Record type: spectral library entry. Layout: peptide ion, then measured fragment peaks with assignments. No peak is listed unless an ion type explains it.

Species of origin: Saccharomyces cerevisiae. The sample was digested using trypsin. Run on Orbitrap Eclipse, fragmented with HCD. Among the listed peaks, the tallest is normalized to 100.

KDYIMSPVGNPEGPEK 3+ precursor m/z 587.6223
328.6653 (40) y6^2,
430.2285 (29) y4,
512.2582 (29) y10^2,
520.2762 (15) b4,
559.2703 (10) y5,
651.3162 (26) b5,
656.3226 (82) y6,
720.3348 (60) b6-18,
738.3458 (65) b6,
770.3649 (20) y7,
827.3864 (100) y8,
926.4505 (20) y9,
991.4899 (16) b9,
1023.4979 (18) y10,
1105.5409 (12) b10
Chance of being right: 0.99